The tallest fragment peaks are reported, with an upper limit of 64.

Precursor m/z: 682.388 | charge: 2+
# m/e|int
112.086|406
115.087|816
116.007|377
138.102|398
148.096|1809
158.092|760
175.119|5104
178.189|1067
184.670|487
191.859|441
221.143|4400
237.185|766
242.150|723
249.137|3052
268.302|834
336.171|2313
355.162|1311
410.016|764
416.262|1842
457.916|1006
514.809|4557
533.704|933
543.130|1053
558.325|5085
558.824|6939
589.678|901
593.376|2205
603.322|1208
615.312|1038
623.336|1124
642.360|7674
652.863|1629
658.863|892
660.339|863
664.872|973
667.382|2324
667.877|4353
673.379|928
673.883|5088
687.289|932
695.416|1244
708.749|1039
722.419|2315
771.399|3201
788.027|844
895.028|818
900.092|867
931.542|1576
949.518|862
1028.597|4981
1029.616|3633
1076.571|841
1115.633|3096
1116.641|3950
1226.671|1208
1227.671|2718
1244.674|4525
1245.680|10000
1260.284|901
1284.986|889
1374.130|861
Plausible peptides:
1. [+32.0564]-SESPK[+32.0564]EPEQLR [90%]
Modified residues: a deuterated dimethyl label on the N-terminus and a deuterated dimethyl label on K5
Elemental formula: C58H90[2H]8N16O21
Monoisotopic mass: 1362.7595 Da
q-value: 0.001
Protein match: Heterogeneous nuclear ribonucleoprotein A1 (Hnrnpa1, P49312)
Residues: 4-14
Taxon: Mus musculus
Residues the ladder does not order: P7-E8
Peak assignments: 175.12 -> y1; 416.26 -> y3; 642.36 -> y5; 771.40 -> y6; 931.54 -> y7; 1028.60 -> y8; 514.81 -> y8++; 1115.63 -> y9; 558.33 -> y9++; 1244.67 -> y10; 249.14 -> b2; 336.17 -> b3; 593.38 -> b5; 722.42 -> b6; 1076.57 -> b9; 158.09 -> y1-NH3; 1226.67 -> y10-H2O; 1227.67 -> y10-NH3; 221.14 -> a2; 673.38 -> precursor-H2O++; 673.88 -> precursor-NH3++; 242.15 -> internal QL; 355.16 -> internal PEQ; 112.09 -> imm. R-NH3; 558.82 -> y9++ iso1; 1116.64 -> y9 iso1

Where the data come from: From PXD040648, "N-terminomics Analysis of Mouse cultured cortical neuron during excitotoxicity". This sample is of Mus musculus origin. Experimental condition: strain: C57BL/6; material: primary cortical neurons (embryonic, 7 days in vitro); medium: neurobasal medium with B27; extract: N-terminal peptide enrichment (TAILS); fraction: fraction 1. The proteins underwent trypsin digestion. Data were collected with HCD fragmentation on LTQ Orbitrap.